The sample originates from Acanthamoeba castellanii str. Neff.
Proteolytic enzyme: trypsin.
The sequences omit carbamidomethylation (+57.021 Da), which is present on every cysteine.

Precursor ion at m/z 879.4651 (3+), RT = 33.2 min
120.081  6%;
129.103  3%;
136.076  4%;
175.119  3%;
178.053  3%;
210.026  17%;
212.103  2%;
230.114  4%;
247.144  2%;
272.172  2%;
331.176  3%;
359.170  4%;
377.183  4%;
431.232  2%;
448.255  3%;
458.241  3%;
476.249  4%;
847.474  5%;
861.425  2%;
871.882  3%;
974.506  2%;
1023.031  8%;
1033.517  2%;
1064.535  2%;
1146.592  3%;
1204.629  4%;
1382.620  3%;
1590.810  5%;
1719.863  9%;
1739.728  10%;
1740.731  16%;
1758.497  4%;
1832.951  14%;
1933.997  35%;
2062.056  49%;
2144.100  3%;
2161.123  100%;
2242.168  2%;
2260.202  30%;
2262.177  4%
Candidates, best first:
- AGTFVVQTLEEETVVGTGYAGVRPR (confidence 0.90)
PTMs: none
Chemical formula: C116H186N32O38
Theoretical neutral mass: 2635.3606 Da
Precursor error: +4.9 ppm
Explained intensity: 75%
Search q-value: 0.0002
Observed mass: 2635.373 Da
Order taken from the database: A1-T3, E11-R23
Fragment assignments:
120.081  6% [imm F];
129.103  3% [?];
136.076  4% [imm Y];
175.119  3% [y_1];
178.053  3% [?];
210.026  17% [?];
212.103  2% [b_3-H2O];
230.114  4% [b_3];
247.144  2% [internal FV];
272.172  2% [y_2];
331.176  3% [?];
359.170  4% [b_4-H2O];
377.183  4% [b_4];
431.232  2% [?];
448.255  3% [a_5];
458.241  3% [b_5-H2O];
476.249  4% [b_5];
847.474  5% [?];
861.425  2% [?];
871.882  3% [?];
974.506  2% [?];
1023.031  8% [?];
1033.517  2% [?];
1064.535  2% [?];
1146.592  3% [?];
1204.629  4% [?];
1382.620  3% [?];
1590.810  5% [y_15];
1719.863  9% [y_16];
1739.728  10% [?];
1740.731  16% [?];
1758.497  4% [?];
1832.951  14% [y_17];
1933.997  35% [y_18];
2062.056  49% [y_19];
2144.100  3% [y_20-NH3];
2161.123  100% [y_20];
2242.168  2% [y_21-H2O];
2260.202  30% [y_21];
2262.177  4% [?]